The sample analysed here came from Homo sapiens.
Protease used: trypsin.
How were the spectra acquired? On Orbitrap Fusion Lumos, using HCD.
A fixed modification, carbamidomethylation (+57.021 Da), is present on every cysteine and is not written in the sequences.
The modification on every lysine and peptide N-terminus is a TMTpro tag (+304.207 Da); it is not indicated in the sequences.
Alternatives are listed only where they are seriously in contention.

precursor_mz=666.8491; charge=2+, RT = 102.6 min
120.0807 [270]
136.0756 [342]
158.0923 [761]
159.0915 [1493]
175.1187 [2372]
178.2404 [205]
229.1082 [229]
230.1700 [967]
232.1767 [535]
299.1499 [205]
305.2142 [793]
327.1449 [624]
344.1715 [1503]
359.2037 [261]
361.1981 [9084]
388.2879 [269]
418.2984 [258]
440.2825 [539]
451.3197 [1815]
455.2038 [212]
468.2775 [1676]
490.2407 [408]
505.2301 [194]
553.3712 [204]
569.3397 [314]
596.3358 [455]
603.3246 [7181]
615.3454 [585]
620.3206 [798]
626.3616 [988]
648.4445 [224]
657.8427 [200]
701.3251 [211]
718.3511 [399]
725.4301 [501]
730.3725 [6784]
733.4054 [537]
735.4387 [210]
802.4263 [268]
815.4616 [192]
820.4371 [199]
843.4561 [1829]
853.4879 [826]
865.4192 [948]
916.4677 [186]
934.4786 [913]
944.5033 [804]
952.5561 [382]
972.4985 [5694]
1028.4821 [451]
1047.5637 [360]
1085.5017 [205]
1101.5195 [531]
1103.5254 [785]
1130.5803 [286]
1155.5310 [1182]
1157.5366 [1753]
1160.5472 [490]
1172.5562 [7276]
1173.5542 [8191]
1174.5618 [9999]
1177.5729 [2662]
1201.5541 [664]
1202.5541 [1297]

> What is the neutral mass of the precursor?
1331.684 Da, found by subtracting 1.00728 from the m/z and multiplying the difference by 2.

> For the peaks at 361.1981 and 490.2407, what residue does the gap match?
Delta = 129.0426; match: glutamate (E) (residue mass 129.0426).

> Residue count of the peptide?
7 residues.

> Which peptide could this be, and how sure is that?
YFDIEWR [high]

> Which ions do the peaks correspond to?
120.08 = immonium F, 136.08 = immonium Y, 158.09 = y1-NH3, 159.09 = immonium W, 175.12 = y1, 305.21 = cleaved tag, 344.17 = y2-NH3, 361.20 = y2, 440.28 = a1, 468.28 = b1, 490.24 = y3, 505.23 = int FDIE, 603.32 = y4, 615.35 = b2, 657.84 = precursor-H2O^2, 701.33 = y5-NH3, 718.35 = y5, 730.37 = b3, 815.46 = a4, 843.46 = b4, 865.42 = y6, 944.50 = a5, 972.50 = b5